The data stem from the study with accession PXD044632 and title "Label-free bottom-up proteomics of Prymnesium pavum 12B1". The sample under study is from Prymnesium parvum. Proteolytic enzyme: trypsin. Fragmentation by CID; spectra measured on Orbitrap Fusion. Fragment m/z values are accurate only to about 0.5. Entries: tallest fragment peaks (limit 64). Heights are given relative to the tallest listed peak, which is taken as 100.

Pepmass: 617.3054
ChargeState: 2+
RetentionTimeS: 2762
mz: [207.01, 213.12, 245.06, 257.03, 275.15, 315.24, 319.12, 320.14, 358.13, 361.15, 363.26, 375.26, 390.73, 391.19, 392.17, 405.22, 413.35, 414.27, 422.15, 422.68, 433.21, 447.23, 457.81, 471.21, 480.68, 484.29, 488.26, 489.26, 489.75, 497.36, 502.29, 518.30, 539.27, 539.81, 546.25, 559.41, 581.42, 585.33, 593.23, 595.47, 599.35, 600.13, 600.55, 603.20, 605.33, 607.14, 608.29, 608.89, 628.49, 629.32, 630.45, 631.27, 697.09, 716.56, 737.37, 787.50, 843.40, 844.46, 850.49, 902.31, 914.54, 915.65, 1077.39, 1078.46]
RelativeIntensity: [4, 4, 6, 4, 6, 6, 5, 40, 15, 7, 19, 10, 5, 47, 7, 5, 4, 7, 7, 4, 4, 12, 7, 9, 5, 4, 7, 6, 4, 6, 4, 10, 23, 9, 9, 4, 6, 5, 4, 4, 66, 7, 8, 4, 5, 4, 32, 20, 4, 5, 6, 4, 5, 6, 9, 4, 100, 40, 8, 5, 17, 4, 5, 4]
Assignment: GVYAPEVADGAGK - very strong, 99%
Formula: C54H84N14O19 | Backbone bonds with an ion: 7 of 12 | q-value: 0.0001 | Organism: Prymnesium parvum | Order taken from the database: G1-V2, E6-V7, D9-G10, A11-K13
Fragment matches: 275.15 y3 | 315.24 y4-NH3 | 320.14 b3 | 363.26 a4 | 391.19 b4 | 392.17 b4 M+1 | 447.23 y5 | 457.81 y10++ | 471.21 b5-NH3 | 488.26 b5 | 518.30 y6 | 539.27 y11++ | 599.35 b6-H2O or y7-H2O | 608.29 prec-H2O++ | 787.50 b8 | 843.40 y9 | 844.46 y9 M+1 | 914.54 y10 | 915.65 y10 M+1